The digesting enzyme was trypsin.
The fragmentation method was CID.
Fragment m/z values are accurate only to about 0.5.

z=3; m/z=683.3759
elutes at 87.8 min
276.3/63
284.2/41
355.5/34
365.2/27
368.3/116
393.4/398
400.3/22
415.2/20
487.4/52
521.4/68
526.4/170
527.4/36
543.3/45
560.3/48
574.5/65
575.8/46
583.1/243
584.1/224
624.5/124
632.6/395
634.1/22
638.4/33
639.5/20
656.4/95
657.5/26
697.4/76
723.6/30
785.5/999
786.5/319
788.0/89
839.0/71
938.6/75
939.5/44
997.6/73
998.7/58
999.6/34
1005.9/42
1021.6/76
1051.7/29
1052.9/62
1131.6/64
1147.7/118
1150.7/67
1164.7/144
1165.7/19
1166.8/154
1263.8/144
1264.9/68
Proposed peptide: IDEGIQPNAILVPQQGVTR, fairly confident, 90%
Modified residues: none; Formula: C89H150N26O29; Calculated mass: 2047.1062 Da; Explained intensity: 69%; Bond coverage: 8 of 18; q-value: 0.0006; Neutral mass: 2047.106 Da
Fragment annotation: 276.3 is y2 | 393.4 is y7²⁺ | 415.2 is b4 | 526.4 is b10²⁺ | 543.3 is y5-NH3 | 560.3 is y5 | 583.1 is b11²⁺ | 632.6 is b12²⁺ | 638.4 is b6-H2O | 656.4 is b6 | 657.5 is b6 13C | 785.5 is y7 | 786.5 is y7 13C | 938.6 is b9 | 939.5 is b9 13C | 997.6 is y9 | 998.7 is y9 13C | 1051.7 is b10 | 1147.7 is b11-NH3 | 1164.7 is b11 | 1165.7 is b11 13C | 1263.8 is b12 | 1264.9 is b12 13C